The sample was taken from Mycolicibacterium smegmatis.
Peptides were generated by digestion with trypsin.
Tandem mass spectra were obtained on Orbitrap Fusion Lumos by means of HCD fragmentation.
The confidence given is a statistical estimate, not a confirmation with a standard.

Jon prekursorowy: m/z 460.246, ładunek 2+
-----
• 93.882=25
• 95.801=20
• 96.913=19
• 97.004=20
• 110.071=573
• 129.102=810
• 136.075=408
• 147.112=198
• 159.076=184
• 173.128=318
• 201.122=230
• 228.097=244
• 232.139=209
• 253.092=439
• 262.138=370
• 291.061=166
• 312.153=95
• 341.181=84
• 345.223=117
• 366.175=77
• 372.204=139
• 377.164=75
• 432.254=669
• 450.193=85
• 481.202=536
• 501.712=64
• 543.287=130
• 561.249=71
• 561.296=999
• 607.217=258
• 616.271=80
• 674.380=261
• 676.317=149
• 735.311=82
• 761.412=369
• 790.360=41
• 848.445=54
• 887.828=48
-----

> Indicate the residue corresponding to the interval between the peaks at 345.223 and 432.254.
The gap comes to 87.031. The residue that fits is serine (S), residue mass 87.032.

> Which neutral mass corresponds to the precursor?
918.477 Da, obtained as 2 × (m/z − 1.00728).

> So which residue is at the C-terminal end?
R = arginine.

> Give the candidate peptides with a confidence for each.
ASSLESIGR
ID confidence: 99%
Close rivals: nothing close

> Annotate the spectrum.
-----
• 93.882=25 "?"
• 95.801=20 "?"
• 96.913=19 "?"
• 97.004=20 "?"
• 110.071=573 "?"
• 129.102=810 "?"
• 136.075=408 "?"
• 147.112=198 "?"
• 159.076=184 "b2"
• 173.128=318 "?"
• 201.122=230 "?"
• 228.097=244 "b3-H2O"
• 232.139=209 "y2"
• 253.092=439 "?"
• 262.138=370 "?"
• 291.061=166 "?"
• 312.153=95 "?"
• 341.181=84 "b4-H2O"
• 345.223=117 "y3"
• 366.175=77 "?"
• 372.204=139 "y7-H2O^2"
• 377.164=75 "?"
• 432.254=669 "y4"
• 450.193=85 "?"
• 481.202=536 "?"
• 501.712=64 "?"
• 543.287=130 "y5-H2O"
• 561.249=71 "?"
• 561.296=999 "y5"
• 607.217=258 "?"
• 616.271=80 "?"
• 674.380=261 "y6"
• 676.317=149 "?"
• 735.311=82 "?"
• 761.412=369 "y7"
• 790.360=41 "?"
• 848.445=54 "y8"
• 887.828=48 "?"
-----

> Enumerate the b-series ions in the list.
b2.

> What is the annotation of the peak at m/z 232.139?
Ion: y2. m/z: 232.139. Corresponds to the last 2 residues (GR), charge 1+.

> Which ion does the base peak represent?
m/z 561.296 is labelled y5, which refers to the last 5 residues (ESIGR), charge 1+.

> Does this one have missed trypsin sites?
Count: 0.